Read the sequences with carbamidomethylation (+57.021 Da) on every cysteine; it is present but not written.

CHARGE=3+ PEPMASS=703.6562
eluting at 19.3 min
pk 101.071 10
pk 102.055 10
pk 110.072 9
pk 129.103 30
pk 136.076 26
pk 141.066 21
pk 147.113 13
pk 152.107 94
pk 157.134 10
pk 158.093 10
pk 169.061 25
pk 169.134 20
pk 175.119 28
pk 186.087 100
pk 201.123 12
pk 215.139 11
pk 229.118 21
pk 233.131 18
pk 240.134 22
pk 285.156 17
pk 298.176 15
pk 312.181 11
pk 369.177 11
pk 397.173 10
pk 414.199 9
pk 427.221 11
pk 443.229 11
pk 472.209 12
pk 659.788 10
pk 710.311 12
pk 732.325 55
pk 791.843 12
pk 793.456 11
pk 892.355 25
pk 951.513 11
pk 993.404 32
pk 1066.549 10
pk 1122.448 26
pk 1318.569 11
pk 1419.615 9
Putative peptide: ANVEIYTK[+68.0262]ETCPYCHR
Confidence: secure, 99%
Mods: crotonylation on K8
Calculated mass: 2107.9455 Da
Intensity explained: 63%
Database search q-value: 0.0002
Protein match: Glutaredoxin 3 (grxC, P0AC64)
Taxon: Escherichia coli
Precursor neutral mass: 2107.947 Da
Stretches of unproven order: A1-N2, P12-Y13
What each peak is:
175.119 y1+
312.181 y2+
472.209 y3+
732.325 y5+
892.355 y6+
993.404 y7+
1122.448 y8+
1318.569 y9+
659.788 y9++
1419.615 y10+
710.311 y10++
791.843 y11++
186.087 b2+
285.156 b3+
414.199 b4+
169.061 b2-NH3+
397.173 b4-NH3+
158.093 a2+
201.123 internal VE-CO
229.118 internal VE
298.176 internal TK[+68.0262]
427.221 internal TK[+68.0262]E
102.055 E immonium
110.072 H immonium
136.076 Y immonium

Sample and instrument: organism=Escherichia coli. Digestion: trypsin. Instrument: Q Exactive, HCD.